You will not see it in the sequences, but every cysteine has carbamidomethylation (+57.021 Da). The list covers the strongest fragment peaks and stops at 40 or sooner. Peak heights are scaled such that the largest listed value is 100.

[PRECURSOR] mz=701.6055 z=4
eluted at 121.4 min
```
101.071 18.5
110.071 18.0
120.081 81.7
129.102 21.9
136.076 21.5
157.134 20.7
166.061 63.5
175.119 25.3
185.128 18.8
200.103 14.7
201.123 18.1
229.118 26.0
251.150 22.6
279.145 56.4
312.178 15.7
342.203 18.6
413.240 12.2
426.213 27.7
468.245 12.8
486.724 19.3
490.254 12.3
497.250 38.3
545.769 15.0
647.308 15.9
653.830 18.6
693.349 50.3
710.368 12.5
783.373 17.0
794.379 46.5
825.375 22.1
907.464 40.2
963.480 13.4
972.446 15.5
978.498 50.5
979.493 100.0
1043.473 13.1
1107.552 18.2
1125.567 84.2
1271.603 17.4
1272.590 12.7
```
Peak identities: 101.07 [imm Q] | 110.07 [imm H] | 120.08 [imm F] | 157.13 [internal-AI-CO] | 175.12 [y1] | 185.13 [internal-AI] | 200.10 [internal-AQ] | 201.12 [internal-EV-CO] | 229.12 [internal-EV] | 312.18 [y2] | 342.20 [internal-IDL] | 413.24 [internal-AIDL] | 468.25 [b4] | 486.72 [b8^2+] | 490.25 [y8^2+] | 545.77 [y9-NH3^2+] | 653.83 [y11^2+] | 710.37 [y12^2+] | 783.37 [y6] | 825.38 [b7] | 972.45 [b8] | 979.49 [y8] | 1043.47 [b9] | 1107.55 [y9] | 1271.60 [b11]
Best hit: [Gln->pyro-Glu]-QKEVNENFAIDLIAQQPVNEVEHR (0.99)
Molecular formula: C122H191N35O41 | Matched intensity: 51% | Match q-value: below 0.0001 | Protein: NADH dehydrogenase [ubiquinone] iron-sulfur protein 6, mitochondrial (Ndufs6, P52503) | Neutral mass: 2802.393 Da | Order not shown by the fragments: Q1-V4, N5-N7, I10-D11, A14-Q15, P17-V18, N19-E22

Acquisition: Sample origin: Mus musculus. Sample details: genotype: wild type; material: forebrain; extract: integral membrane fraction (carbonate-extracted); time: adult. Protein cleavage by trypsin.